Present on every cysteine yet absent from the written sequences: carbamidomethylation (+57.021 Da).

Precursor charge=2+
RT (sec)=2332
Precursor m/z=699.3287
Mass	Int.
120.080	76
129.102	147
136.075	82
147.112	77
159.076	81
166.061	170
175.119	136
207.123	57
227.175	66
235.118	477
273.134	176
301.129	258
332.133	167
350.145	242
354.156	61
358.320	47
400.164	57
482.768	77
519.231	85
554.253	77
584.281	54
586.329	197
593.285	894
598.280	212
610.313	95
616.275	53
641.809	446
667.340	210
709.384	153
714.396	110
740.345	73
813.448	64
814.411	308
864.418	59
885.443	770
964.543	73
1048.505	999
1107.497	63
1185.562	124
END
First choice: DPHYAFLSYER 99%
PTMs: none | Calculated mass: 1396.6412 Da | Error: +1.2 ppm | Intensity explained: 74% | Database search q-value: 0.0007 | Source protein: Probable clathrin heavy chain 1 (chc-1, P34574) | Position in protein: 915-925 | Order not shown by the fragments: S8-E10
Annotated peaks: 120.080 immonium F, 136.075 immonium Y, 175.119 y1, 207.123 internal PH-CO, 235.118 internal PH, 273.134 internal HY-CO, 301.129 internal HY, 332.133 b3-H2O, 350.145 b3, 519.231 internal HYAF, 554.253 y4, 584.281 y9-H2O²⁺, 593.285 y9²⁺, 641.809 y10²⁺, 667.340 y5, 814.411 y6, 885.443 y7, 1048.505 y8, 1185.562 y9

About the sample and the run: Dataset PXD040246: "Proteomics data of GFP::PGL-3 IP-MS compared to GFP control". The sample originates from Caenorhabditis elegans. Sample details: material: embryos; treatment: heat stress (26 °C); extract: GFP-Trap immunoprecipitation. Proteins were subjected to digestion with trypsin. The instrument in this experiment was Orbitrap Exploris 480; ions were fragmented by HCD.